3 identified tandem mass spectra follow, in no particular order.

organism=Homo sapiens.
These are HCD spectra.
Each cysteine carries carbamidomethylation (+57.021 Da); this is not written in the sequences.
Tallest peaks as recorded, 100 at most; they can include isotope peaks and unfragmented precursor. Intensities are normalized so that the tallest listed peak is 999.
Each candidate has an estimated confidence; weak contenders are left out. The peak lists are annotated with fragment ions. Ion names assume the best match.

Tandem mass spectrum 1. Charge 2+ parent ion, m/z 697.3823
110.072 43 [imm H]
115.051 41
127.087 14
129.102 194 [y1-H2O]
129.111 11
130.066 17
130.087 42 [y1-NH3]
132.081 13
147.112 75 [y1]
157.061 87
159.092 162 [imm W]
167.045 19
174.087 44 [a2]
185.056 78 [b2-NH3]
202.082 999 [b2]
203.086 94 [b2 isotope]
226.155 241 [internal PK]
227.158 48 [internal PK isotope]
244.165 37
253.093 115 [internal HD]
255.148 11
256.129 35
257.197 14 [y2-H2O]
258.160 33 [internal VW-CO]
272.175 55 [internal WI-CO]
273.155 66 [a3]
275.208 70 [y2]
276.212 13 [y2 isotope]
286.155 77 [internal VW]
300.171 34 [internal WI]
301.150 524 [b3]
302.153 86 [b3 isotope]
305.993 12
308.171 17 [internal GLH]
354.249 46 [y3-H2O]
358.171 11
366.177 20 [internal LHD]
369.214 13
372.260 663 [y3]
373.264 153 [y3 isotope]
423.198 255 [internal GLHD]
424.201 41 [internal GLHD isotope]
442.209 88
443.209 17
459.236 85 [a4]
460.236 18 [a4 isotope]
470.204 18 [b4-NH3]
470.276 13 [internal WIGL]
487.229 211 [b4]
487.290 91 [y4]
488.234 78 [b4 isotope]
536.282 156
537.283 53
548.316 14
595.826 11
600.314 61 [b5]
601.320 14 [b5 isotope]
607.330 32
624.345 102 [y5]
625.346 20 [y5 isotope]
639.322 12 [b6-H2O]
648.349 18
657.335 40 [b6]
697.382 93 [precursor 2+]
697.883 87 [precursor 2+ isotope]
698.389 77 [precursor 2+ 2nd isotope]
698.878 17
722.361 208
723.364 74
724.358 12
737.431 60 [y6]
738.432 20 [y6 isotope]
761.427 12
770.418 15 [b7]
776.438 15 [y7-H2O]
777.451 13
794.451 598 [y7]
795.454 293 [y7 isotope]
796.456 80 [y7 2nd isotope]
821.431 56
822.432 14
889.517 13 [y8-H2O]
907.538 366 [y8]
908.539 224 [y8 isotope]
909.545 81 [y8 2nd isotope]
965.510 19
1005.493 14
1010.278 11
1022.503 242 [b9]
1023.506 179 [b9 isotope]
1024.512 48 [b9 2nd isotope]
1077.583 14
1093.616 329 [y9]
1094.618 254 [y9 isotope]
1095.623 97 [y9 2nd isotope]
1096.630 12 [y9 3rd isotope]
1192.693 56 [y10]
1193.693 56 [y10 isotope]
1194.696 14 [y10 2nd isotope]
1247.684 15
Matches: {"SNVWIGLHDPKK": "almost certain"}

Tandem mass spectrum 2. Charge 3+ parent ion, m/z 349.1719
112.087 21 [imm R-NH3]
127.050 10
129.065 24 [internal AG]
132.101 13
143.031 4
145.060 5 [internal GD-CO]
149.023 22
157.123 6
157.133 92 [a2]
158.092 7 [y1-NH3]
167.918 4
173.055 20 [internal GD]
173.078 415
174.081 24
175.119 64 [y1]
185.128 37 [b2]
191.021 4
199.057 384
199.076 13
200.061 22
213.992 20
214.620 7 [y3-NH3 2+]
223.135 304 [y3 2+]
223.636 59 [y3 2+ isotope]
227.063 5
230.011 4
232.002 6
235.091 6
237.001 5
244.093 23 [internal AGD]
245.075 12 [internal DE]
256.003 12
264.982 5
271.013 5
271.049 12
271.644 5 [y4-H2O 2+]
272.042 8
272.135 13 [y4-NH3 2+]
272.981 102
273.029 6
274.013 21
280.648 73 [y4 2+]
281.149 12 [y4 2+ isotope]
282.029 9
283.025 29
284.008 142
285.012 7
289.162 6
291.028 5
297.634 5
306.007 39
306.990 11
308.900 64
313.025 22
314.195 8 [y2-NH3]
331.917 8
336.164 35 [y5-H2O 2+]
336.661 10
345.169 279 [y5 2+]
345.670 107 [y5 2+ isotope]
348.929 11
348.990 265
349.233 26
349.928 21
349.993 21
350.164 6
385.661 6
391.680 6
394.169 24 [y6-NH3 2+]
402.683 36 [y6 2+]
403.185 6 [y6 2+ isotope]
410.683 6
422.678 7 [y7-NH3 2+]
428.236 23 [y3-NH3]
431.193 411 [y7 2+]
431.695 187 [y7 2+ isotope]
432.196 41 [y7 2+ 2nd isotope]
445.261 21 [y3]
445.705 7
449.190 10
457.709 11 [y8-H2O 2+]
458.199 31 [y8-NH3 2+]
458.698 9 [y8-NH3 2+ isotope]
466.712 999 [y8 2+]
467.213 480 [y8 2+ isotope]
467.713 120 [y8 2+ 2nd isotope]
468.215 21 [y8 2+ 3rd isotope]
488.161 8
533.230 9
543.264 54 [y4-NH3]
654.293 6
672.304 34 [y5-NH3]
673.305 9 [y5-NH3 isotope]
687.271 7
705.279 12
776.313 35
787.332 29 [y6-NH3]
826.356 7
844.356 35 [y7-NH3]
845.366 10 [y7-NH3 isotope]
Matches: {"IAGDEDNRR": "almost certain"}

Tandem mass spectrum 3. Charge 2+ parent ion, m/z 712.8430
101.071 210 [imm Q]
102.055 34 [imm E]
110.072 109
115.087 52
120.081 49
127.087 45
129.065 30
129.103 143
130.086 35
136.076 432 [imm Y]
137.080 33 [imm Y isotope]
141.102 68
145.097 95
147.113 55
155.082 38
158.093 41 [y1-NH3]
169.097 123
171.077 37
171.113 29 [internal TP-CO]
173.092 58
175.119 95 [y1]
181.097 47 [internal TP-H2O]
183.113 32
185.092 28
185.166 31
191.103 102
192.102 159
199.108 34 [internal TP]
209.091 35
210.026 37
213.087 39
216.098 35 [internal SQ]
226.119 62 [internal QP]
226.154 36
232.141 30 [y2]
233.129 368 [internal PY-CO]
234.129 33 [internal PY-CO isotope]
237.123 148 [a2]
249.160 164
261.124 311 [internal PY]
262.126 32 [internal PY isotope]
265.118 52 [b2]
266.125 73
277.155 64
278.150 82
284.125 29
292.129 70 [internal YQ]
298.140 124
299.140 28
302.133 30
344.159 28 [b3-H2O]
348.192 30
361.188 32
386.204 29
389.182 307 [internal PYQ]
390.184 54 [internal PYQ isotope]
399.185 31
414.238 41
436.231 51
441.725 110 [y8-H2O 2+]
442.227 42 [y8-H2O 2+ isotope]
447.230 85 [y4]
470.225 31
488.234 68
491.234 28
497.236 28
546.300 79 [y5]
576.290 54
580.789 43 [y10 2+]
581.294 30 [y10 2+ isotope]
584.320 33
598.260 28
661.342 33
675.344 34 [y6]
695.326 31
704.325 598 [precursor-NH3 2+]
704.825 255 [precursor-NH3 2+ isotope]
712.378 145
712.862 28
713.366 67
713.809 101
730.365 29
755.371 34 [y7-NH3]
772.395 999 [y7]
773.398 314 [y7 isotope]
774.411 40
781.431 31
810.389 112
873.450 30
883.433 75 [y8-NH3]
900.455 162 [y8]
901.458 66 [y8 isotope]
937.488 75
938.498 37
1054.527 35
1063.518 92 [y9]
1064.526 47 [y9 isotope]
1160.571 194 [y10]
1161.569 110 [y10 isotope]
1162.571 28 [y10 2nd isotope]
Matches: {"YTPYQPEVSQGR": "almost certain"}